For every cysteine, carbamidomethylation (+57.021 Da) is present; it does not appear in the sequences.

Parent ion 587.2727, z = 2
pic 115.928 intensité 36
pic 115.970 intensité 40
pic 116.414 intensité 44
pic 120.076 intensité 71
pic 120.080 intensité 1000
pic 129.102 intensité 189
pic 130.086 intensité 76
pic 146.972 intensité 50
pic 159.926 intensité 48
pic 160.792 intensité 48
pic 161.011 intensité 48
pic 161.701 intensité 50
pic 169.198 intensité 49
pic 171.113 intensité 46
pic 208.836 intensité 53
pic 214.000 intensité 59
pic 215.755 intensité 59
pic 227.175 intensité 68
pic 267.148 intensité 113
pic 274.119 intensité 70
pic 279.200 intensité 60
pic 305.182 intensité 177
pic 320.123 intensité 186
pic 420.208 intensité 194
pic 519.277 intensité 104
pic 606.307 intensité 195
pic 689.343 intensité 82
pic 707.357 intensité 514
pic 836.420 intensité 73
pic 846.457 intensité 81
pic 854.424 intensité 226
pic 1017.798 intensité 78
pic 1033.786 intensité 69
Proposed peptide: GDFFTSVN[Deamidated]GTK (confident)
Mods: deamidation on N8 | Formula: C52H76N12O19 | Theoretical neutral mass: 1172.5350 Da | Mass error: -3.5 ppm | Intensity explained: 71% | Cleavages seen: 6 of 10 | Protein's organism: Flavobacterium johnsoniae | Precursor neutral mass: 1172.531 Da | Residues the ladder does not order: G1-F3, G9-K11
Peak annotations: y3+ = 305.182, y4+ = 420.208, y5+ = 519.277, y6+ = 606.307, y7+ = 707.357, y8+ = 854.424, b3+ = 320.123, y1-H2O+ = 129.102, y1-NH3+ = 130.086, y7-H2O+ = 689.343, y8-H2O+ = 836.420, immonium F = 120.080

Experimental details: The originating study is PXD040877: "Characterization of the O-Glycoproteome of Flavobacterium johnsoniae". The specimen is from Flavobacterium johnsoniae UW101. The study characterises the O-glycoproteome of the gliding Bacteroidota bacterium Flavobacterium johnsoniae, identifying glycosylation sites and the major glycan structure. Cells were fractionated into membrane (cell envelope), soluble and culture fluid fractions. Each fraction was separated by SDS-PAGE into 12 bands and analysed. Sample details: strain: UW101; extract: SDS-PAGE gel bands, trypsin digest. Proteins were cut into peptides with trypsin. Instrument of acquisition: Orbitrap Fusion Lumos.